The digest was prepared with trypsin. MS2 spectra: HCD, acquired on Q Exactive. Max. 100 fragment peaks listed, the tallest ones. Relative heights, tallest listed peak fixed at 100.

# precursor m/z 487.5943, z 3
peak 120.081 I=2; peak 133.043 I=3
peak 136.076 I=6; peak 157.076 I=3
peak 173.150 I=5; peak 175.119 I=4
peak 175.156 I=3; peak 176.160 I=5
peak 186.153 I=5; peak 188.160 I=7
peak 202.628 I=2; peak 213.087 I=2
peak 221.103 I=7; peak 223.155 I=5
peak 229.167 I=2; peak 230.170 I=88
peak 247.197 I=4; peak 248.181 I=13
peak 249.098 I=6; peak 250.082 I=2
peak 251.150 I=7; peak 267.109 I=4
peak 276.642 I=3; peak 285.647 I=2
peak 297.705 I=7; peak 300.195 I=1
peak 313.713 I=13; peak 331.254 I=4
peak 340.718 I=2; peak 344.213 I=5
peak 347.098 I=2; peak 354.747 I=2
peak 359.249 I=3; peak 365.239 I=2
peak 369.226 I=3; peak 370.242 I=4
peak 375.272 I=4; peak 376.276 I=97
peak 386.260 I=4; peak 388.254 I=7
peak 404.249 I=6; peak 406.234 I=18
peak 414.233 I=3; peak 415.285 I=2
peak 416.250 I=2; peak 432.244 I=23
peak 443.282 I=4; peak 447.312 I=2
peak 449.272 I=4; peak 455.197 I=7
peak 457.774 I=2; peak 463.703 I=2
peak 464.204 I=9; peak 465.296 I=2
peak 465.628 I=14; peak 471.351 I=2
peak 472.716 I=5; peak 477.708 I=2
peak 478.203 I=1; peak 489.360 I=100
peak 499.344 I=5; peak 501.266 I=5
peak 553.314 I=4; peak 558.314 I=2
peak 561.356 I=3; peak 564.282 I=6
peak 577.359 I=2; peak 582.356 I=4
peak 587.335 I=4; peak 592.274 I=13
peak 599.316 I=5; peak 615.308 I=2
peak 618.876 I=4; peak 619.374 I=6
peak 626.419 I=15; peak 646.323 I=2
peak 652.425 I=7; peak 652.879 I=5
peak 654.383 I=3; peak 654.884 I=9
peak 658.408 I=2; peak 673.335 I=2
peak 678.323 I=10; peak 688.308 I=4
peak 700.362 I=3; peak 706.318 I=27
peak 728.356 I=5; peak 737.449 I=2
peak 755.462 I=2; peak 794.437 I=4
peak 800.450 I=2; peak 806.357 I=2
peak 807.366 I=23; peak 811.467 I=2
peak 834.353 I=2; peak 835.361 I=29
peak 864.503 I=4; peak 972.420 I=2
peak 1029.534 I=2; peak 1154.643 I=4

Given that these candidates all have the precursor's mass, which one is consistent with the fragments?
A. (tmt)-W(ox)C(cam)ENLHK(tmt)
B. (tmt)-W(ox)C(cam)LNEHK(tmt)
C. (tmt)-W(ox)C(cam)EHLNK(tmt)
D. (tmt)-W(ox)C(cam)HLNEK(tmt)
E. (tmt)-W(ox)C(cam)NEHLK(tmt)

(tmt)-W(ox)C(cam)NEHLK(tmt), choice E. The counts of b and y ions that match are 7 for A, 4 for B, 4 for C, 4 for D and 11 for E.

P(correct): 90%
Ion assignments: [(133.043, "C(cam) immonium"), (223.155, "int(HL-CO)"), (230.170, "tag ion"), (249.098, "int(EH-H2O)"), (251.150, "int(HL)"), (267.109, "int(EH)"), (313.713, "y3²⁺"), (359.249, "y1-NH3"), (369.226, "y4-H2O²⁺"), (376.276, "y1"), (404.249, "a1"), (432.244, "b1"), (471.351, "y2-H2O"), (477.708, "b5-H2O²⁺"), (478.203, "b5-NH3²⁺"), (489.360, "y2"), (564.282, "a2"), (592.274, "b2"), (626.419, "y3"), (678.323, "a3"), (688.308, "b3-H2O"), (706.318, "b3"), (737.449, "y4-H2O"), (755.462, "y4"), (807.366, "a4"), (835.361, "b4"), (972.420, "b5"), (1029.534, "y6")]